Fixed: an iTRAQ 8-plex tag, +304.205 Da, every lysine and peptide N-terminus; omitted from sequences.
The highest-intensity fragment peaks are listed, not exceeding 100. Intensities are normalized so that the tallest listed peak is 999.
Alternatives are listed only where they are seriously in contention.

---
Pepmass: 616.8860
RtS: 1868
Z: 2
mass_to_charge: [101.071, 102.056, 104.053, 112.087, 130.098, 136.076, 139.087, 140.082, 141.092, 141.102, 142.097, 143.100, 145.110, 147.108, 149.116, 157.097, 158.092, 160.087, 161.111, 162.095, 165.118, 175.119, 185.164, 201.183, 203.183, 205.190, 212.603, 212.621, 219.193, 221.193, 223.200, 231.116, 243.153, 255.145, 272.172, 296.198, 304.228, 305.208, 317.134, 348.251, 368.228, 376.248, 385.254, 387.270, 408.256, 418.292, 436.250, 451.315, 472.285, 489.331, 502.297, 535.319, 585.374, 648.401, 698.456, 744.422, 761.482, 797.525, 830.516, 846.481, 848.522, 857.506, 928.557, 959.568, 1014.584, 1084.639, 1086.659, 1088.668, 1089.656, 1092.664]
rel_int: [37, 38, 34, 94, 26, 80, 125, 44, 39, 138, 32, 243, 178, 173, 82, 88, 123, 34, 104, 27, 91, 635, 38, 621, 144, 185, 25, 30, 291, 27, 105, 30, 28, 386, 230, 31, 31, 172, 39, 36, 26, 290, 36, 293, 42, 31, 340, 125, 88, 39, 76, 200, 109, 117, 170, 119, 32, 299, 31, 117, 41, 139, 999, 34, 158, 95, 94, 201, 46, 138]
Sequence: MVILSLPR (0.99)
Modifications: only the fixed ones | Formula: C49[13C]7H101N14[15N]O13S | Monoisotopic mass: 1231.7629 Da | Bond coverage: 7 of 7 | Organism: Acanthochromis polyacanthus | Measured neutral mass: 1231.757 Da | Residues the ladder does not order: none
Fragment assignments:
  104.053 immonium M
  112.087 immonium R-NH3
  158.092 y_1-NH3
  175.119 y_1
  255.145 y_2-NH3
  272.172 y_2
  368.228 y_3-NH3
  385.254 y_3
  408.256 a_1
  436.250 b_1
  472.285 y_4
  535.319 b_2
  585.374 y_5
  648.401 b_3
  698.456 y_6
  761.482 b_4
  797.525 y_7
  830.516 b_5-H2O
  848.522 b_5

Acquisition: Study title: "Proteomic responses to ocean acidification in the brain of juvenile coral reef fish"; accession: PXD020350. The sample under study is from Acanthochromis polyacanthus. Sample conditions: material: whole brain; time: juvenile, 5 weeks old; extract: protein, tryptic peptides, SCX fractionated; mixed channels: control and elevated CO2 (short-term, long-term, inter-generational) for sensitive and tolerant parental phenotypes. Digested with trypsin. Measurements were performed with Q Exactive HF as the instrument.